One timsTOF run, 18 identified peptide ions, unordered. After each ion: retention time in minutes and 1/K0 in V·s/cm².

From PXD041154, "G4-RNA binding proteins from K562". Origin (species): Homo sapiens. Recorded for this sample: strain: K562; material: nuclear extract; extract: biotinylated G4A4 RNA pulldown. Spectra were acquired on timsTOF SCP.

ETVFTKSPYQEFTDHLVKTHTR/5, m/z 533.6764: 25.6 min, 1/K0 0.836
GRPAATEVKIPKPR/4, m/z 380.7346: 12.5 min, 1/K0 0.719
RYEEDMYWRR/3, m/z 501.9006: 17.5 min, 1/K0 0.782
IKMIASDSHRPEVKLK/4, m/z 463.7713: 13.8 min, 1/K0 0.784
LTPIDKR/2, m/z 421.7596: 17.4 min, 1/K0 0.764
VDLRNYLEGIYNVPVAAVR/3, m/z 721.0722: 40.9 min, 1/K0 0.958
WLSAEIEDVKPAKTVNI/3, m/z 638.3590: 29.6 min, 1/K0 0.954
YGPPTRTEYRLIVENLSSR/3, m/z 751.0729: 28.4 min, 1/K0 0.919
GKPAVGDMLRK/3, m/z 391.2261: 12.8 min, 1/K0 0.727
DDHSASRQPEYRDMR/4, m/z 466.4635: 10.0 min, 1/K0 0.771
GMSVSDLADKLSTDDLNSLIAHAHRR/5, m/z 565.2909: 33.4 min, 1/K0 0.811
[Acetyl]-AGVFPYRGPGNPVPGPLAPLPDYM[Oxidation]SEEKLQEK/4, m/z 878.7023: 35.2 min, 1/K0 1.119
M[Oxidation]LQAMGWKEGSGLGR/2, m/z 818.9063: 21.9 min, 1/K0 1.090
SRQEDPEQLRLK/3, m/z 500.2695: 13.6 min, 1/K0 0.784
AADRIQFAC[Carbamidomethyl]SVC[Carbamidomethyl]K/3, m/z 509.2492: 18.1 min, 1/K0 0.772
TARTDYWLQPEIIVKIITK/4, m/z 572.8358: 41.6 min, 1/K0 0.821
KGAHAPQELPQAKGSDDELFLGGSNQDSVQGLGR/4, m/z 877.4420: 23.4 min, 1/K0 1.058
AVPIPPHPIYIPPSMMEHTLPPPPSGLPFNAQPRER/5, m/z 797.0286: 33.6 min, 1/K0 1.084